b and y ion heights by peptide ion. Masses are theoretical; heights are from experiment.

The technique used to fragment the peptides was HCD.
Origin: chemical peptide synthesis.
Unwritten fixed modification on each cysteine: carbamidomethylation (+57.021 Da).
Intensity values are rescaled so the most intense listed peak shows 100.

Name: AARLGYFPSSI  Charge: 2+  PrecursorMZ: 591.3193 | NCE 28
132.102 <9> <y1>
143.081 <2> <b2>
219.134 <29> <y2>
299.183 <3> <b3>
306.166 <3> <y3>
390.214 <6> <b7²⁺>
403.219 <55> <y4>
412.267 <1> <b4>
438.740 <12> <b8²⁺>
482.256 <4> <b9²⁺>
525.772 <2> <b10²⁺>
550.287 <11> <y5>
632.352 <18> <b6>
779.420 <100> <b7>
876.473 <2> <b8>
963.505 <25> <b9>
1050.537 <11> <b10>

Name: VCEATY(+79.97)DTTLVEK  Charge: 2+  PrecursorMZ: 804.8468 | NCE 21
260.106 <79> <b2>
276.155 <38> <y2>
375.224 <20> <y3>
389.149 <67> <b3>
460.186 <37> <b4>
488.308 <6> <y4>
561.234 <6> <b5>
675.297 <8> <y11²⁺>
755.313 <76> <y12²⁺>
1048.460 <38> <y8>
1149.508 <55> <y9>
1220.545 <100> <y10>
1333.538 <17> <b11>
1349.587 <67> <y11>
1462.581 <7> <b12>

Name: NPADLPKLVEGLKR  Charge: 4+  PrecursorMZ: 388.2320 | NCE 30
175.119 <20> <y1>
208.653 <4> <y3²⁺>
237.163 <28> <y4²⁺>
301.685 <13> <y5²⁺>
303.214 <20> <y2>
347.226 <6> <y9³⁺>
351.219 <41> <y6²⁺>
368.703 <2> <b7²⁺>
384.920 <3> <y10³⁺>
407.761 <57> <y7²⁺>
416.298 <7> <y3>
423.263 <2> <y11³⁺>
446.942 <11> <y12³⁺>
471.808 <7> <y8²⁺>
473.319 <61> <y4>
479.293 <9> <y13³⁺>
520.335 <25> <y9²⁺>
576.877 <3> <y10²⁺>
602.362 <100> <y5>
624.353 <4> <b12²⁺>
634.390 <8> <y11²⁺>
669.909 <8> <y12²⁺>
701.430 <43> <y6>
736.399 <2> <b7>
814.515 <22> <y7>
942.609 <2> <y8>
1039.662 <2> <y9>

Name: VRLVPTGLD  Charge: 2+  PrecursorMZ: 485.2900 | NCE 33
134.045 <10> <y1>
247.129 <7> <y2>
256.177 <4> <b2>
304.150 <2> <y3>
362.229 <2> <b7²⁺>
369.261 <4> <b3>
405.198 <2> <y4>
468.329 <33> <b4>
502.251 <11> <y5>
666.430 <9> <b6>
723.451 <100> <b7>
836.535 <7> <b8>

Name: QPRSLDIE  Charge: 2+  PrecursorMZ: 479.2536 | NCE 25
148.060 <100> <y1>
261.145 <30> <y2>
349.185 <9> <b6²⁺>
405.727 <8> <b7²⁺>
582.336 <4> <b5>
697.363 <45> <b6>
810.447 <40> <b7>
829.441 <3> <y7>

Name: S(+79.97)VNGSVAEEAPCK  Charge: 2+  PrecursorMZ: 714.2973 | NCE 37
147.113 <5> <y1>
267.074 <1> <b2>
307.143 <21> <y2>
381.117 <2> <b3>
404.196 <100> <y3>
475.233 <26> <y4>
604.276 <11> <y5>
733.319 <10> <y6>
804.356 <30> <y7>
903.424 <11> <y8>
990.456 <6> <y9>
1047.478 <10> <y10>
1161.521 <4> <y11>

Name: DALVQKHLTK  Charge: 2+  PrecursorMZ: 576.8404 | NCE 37
147.113 <30> <y1>
187.071 <100> <b2>
248.160 <47> <y2>
300.155 <96> <b3>
361.245 <25> <y3>
377.732 <5> <y6²⁺>
396.722 <4> <b7²⁺>
399.224 <13> <b4>
427.266 <17> <y7²⁺>
453.264 <1> <b8²⁺>
483.808 <15> <y8²⁺>
498.303 <62> <y4>
503.788 <1> <b9²⁺>
519.327 <5> <y9²⁺>
527.282 <2> <b5>
626.398 <37> <y5>
754.457 <45> <y6>
792.436 <2> <b7>
853.525 <54> <y7>
905.520 <7> <b8>
966.609 <11> <y8>
1006.568 <2> <b9>

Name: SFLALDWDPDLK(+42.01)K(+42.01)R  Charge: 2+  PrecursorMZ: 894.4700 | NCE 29
175.119 <8> <y1>
235.108 <36> <b2>
345.224 <9> <y2>
348.192 <53> <b3>
419.229 <33> <b4>
515.330 <7> <y3>
532.313 <5> <b5>
628.414 <16> <y4>
647.340 <7> <b6>
743.441 <1> <y5>
807.414 <5> <b13²⁺>
840.494 <100> <y6>
955.521 <36> <y7>
1141.600 <30> <y8>
1256.627 <41> <y9>
1369.711 <18> <y10>
1440.748 <10> <y11>

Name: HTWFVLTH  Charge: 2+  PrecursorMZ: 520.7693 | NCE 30
156.077 <100> <y1>
239.114 <66> <b2>
257.124 <48> <y2>
370.208 <17> <y3>
425.193 <5> <b3>
469.277 <8> <y4>
572.262 <11> <b4>
616.345 <12> <y5>
671.330 <16> <b5>
784.414 <13> <b6>
802.425 <24> <y6>
885.462 <10> <b7>
903.472 <15> <y7>

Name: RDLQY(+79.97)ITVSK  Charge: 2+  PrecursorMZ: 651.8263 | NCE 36
147.113 <37> <y1>
234.145 <100> <y2>
272.135 <22> <b2>
333.213 <15> <y3>
378.657 <21> <b5²⁺>
385.219 <9> <b3>
434.261 <11> <y4>
485.723 <35> <b7²⁺>
513.278 <43> <b4>
547.345 <3> <y5>
756.308 <63> <b5>
790.375 <1> <y6>
869.392 <28> <b6>
970.439 <33> <b7>
1069.508 <14> <b8>
1156.540 <5> <b9>

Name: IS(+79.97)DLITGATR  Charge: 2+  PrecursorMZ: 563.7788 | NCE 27
175.119 <4> <y1>
276.167 <4> <y2>
281.090 <7> <b2>
347.204 <3> <y3>
396.117 <6> <b3>
404.225 <29> <y4>
505.273 <100> <y5>
509.201 <12> <b4>
618.357 <53> <y6>
622.285 <1> <b5>
731.441 <20> <y7>
846.468 <18> <y8>
1013.466 <14> <y9>

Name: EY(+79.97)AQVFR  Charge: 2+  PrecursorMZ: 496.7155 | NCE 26
175.119 <23> <y1>
310.679 <1> <y5²⁺>
322.187 <100> <y2>
373.080 <8> <b2>
421.256 <86> <y3>
549.314 <33> <y4>
572.175 <3> <b4>
620.352 <49> <y5>
671.244 <2> <b5>
863.381 <7> <y6>

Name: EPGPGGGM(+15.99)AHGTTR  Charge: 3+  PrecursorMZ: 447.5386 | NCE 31
175.119 <4> <y1>
227.103 <2> <b2>
276.167 <2> <y2>
286.151 <8> <y5²⁺>
321.670 <3> <y6²⁺>
377.214 <3> <y3>
395.187 <3> <y7²⁺>
423.698 <11> <y8²⁺>
434.236 <26> <y4>
452.209 <28> <y9²⁺>
480.719 <100> <y10²⁺>
529.246 <23> <y11²⁺>
557.757 <47> <y12²⁺>
571.295 <14> <y5>
642.332 <8> <y6>
960.432 <4> <y10>